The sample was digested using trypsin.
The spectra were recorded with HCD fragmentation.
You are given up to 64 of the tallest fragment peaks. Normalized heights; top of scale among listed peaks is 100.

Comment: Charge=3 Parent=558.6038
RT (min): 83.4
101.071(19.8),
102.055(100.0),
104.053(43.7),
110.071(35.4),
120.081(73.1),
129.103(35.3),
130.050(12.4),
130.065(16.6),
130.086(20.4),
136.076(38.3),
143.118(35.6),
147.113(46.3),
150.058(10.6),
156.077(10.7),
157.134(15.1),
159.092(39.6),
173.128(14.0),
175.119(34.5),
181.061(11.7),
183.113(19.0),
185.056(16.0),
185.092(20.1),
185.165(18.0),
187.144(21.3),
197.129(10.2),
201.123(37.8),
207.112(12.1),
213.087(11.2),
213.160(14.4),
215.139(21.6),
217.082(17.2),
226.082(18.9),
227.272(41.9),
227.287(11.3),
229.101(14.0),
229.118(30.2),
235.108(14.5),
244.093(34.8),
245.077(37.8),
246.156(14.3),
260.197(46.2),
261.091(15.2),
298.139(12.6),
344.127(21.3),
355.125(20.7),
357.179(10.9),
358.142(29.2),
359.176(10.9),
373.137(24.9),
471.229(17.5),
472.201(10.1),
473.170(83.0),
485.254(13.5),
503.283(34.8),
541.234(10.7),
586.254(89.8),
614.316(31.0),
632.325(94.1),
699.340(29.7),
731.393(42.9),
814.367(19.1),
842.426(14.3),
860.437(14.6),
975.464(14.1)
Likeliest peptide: DPMELLDEVENELK
Reliability: near certain
PTMs: none | Calculated monoisotopic mass: 1672.7866 Da | Error: +1.8 ppm | Cleavages seen: 11 of 13 | Neutral mass: 1672.790 Da | Residues whose order the peaks leave open: D1-P2, N11-E12
Annotation: y1 +K = 147.113; y2 +L = 260.197; y4 +NE = 503.283; y5 +E = 632.325; y6 +V = 731.393; y7 +E = 860.437; y8 +D = 975.464; b2 +DP = 213.087; b3 +M = 344.127; b4 +E = 473.170; b5 +L = 586.254; b6 +L = 699.340; b7 +D = 814.367; y1-18 = 129.103; y1-17 = 130.086; y5-18 = 614.316; y7-18 = 842.426; a2 = 185.092; int(ENE-18) = 355.125; int(NEL) = 357.179; int(PME) = 358.142; int(ENE) = 373.137; int(PMEL) = 471.229; int(EVEN) = 472.201; E immonium = 102.055; M immonium = 104.053